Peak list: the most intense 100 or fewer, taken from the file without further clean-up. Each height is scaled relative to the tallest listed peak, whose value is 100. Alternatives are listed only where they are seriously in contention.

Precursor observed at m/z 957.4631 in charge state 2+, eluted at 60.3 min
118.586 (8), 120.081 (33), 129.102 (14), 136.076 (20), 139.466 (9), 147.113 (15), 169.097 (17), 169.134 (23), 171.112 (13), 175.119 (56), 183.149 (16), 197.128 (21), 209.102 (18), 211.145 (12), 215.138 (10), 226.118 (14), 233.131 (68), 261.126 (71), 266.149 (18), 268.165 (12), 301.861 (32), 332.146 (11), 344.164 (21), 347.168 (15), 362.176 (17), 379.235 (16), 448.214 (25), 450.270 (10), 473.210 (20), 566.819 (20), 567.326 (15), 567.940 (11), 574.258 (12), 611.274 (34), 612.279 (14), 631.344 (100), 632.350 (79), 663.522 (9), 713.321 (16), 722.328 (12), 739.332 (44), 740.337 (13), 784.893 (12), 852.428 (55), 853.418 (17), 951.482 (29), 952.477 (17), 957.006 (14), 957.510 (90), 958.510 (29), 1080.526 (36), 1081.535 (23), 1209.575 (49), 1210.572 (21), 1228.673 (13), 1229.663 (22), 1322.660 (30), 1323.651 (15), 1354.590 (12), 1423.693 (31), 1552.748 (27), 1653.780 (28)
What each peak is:
ion	m/z
y1 +R	175.119
y3 +GD	347.168
y4 +T	448.214
y5 +Y	611.274
y6 +Q	739.332
y7 +L	852.428
y8 +V	951.482
y9 +E	1080.526
y10 +E	1209.575
y11 +L	1322.660
y12 +T	1423.693
y13 +E	1552.748
y14 +T	1653.780
b2 +M[Oxidation]L	261.126
b3 +T	362.176
b2-CH4SO	197.128
b3-H2O	344.164
b4-H2O	473.210
b5-H2O	574.258
a2	233.131
internal LT	215.138
internal TET	332.146
imm. Y	136.076
y5+i	612.279
y6+i	740.337
y8+i	952.477
y9+i	1081.535
y10+i	1210.572
y11+i	1323.651
Proposed sequence: M[Oxidation]LTETLEEVLQYTGDR (99%)
PTMs: oxidation on M1 | Molecular formula: C81H132N20O31S | Calculated monoisotopic mass: 1912.9088 Da | Precursor mass error: +1.5 ppm | Matched intensity: 53% | Cleavages seen: 13 of 15 | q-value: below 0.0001 | Order taken from the database: M1-L2, G14-D15

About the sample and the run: Peptides were generated by digestion with trypsin. The peptide ions were fragmented by HCD; the mass spectrometer was Q Exactive.